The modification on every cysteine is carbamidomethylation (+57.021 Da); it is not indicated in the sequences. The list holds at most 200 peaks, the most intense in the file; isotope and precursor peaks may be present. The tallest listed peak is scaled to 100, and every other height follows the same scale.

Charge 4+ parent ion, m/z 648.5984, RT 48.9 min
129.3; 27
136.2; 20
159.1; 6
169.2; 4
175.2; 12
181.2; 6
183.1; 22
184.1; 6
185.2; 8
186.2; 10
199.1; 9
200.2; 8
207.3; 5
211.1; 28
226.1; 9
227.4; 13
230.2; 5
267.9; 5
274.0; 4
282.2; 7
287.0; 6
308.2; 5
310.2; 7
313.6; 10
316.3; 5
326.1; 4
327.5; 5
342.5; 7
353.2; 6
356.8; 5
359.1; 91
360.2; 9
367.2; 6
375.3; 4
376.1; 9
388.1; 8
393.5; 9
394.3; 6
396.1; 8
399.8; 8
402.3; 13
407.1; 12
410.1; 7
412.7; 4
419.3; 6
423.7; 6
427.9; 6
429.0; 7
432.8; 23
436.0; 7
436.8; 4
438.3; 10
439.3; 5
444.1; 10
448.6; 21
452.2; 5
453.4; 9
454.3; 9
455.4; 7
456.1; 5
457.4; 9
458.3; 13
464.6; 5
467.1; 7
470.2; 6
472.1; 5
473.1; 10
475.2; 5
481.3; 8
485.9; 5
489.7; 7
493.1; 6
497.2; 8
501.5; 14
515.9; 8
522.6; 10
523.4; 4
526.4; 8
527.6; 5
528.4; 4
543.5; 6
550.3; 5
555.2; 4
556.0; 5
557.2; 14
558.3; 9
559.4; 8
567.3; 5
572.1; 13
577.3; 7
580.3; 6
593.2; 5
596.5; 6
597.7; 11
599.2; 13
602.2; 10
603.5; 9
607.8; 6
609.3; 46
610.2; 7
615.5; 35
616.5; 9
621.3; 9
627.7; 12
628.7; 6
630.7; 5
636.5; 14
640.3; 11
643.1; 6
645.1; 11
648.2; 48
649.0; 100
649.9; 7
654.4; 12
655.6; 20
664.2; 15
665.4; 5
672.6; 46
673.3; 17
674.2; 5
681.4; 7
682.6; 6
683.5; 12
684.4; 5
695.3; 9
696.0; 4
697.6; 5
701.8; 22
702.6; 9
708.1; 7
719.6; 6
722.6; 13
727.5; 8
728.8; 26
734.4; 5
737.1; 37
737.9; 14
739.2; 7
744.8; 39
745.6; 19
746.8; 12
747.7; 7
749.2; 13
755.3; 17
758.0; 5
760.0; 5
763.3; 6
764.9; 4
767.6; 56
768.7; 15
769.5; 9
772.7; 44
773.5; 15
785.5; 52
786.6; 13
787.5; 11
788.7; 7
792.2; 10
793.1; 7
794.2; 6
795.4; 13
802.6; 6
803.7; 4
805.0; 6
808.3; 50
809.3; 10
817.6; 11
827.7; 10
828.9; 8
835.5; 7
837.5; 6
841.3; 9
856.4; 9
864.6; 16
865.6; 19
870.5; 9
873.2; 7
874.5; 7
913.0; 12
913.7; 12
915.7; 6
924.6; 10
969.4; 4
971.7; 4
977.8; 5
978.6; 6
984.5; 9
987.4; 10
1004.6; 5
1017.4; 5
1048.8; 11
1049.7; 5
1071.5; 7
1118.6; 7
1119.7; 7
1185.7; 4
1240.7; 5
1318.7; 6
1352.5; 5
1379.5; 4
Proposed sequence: LKDEAPLPLAAQDSATGKPITDPSR
Confidence in the match: 99%
Monoisotopic mass: 2590.3602 Da; Mass error: +1.6 ppm; Bonds covered: 11 of 24; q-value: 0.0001; Protein match: Putative aliphatic sulfonates-binding protein (KEC54_18435, A0AAX3WEK9); Stretches of unproven order: L1-P6, P8-L9, Q12-D13, A15-G17, P19-D22, P23-S24
Peak identities: 359.1 is y_3, 767.6 is b_7, 785.5 is y_7, 808.3 is y_16(2+), 609.3 is y_18(3+), 772.7 is y_15(2+), 737.1 is y_14(2+), 615.5 is y_12(2+), 864.6 is b_8 or y_17(2+), 768.7 is b_7 M+1, 636.5 is b_6-H2O, 572.1 is y_11(2+), 786.6 is y_7 M+1, 175.2 is y_1, 654.4 is b_6, 913.0 is y_18(2+), 913.7 is y_8, 1048.8 is b_10, 393.5 is y_7(2+), 360.2 is y_3 M+1, 457.4 is y_8(2+) or y_4-NH3, 1049.7 is b_10 M+1

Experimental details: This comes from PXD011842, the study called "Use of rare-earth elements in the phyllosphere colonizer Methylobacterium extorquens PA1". Organism of origin: Methylorubrum extorquens PA1. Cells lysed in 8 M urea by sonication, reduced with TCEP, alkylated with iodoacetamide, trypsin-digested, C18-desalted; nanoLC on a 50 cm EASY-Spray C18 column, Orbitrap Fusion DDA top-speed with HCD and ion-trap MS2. The sample: strain: PA1; material: bacterial cells; setting: in planta (Arabidopsis thaliana phyllosphere). The digestion used trypsin. Fragmentation by HCD; spectra measured on Orbitrap Fusion. The fragment scans are low resolution (about ±0.5 m/z).